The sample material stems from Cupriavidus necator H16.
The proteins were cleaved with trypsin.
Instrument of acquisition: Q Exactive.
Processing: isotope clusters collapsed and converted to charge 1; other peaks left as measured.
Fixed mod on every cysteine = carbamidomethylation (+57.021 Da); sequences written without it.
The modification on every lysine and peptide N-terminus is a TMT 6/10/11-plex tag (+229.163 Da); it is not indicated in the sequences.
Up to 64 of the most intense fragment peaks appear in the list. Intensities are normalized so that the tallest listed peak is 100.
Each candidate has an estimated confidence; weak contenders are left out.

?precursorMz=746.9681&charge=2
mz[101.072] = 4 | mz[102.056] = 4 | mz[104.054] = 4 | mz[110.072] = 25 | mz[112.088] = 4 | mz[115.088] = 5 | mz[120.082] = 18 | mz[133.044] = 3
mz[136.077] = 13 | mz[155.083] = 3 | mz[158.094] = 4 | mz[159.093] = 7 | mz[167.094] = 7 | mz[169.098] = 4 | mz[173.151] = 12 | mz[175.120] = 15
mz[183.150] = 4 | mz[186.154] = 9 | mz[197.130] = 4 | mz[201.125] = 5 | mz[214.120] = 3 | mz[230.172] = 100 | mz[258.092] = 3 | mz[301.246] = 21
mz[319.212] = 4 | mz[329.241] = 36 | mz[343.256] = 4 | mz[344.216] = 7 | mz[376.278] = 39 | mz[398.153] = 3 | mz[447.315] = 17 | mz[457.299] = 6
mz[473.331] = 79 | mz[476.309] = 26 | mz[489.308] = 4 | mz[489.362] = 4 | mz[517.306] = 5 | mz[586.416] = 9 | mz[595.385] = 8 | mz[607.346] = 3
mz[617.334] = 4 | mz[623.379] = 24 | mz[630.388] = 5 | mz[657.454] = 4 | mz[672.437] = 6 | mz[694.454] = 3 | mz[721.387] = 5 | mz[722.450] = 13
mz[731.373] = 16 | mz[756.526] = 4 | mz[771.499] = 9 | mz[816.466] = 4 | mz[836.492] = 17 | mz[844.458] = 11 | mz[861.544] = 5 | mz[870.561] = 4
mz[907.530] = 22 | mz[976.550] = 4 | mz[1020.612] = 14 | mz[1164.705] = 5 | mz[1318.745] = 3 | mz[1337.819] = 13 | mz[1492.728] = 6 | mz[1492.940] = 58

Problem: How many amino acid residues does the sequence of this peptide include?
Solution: Peptide length = 9 residues.

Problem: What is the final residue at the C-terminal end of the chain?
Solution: Lysine (K).

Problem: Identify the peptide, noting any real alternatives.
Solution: VFFVNALPK
P(correct): 0.99

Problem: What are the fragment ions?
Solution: 376.278 is y1 | 473.331 is y2 | 586.416 is y3 | 657.454 is y4 | 771.499 is y5 | 870.561 is y6 | 1164.705 is y8 | 329.241 is b1 | 476.309 is b2 | 623.379 is b3 | 722.450 is b4 | 836.492 is b5 | 907.530 is b6 | 1020.612 is b7 | 301.246 is a1 | 595.385 is a3 | 694.454 is a4 | 1492.940 is p | 214.120 is VN internal | 120.082 is imm. F | 230.172 is whole tag

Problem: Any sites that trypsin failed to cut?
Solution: Count: 0.

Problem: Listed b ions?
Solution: b1, b2, b3, b4, b5, b6 and b7.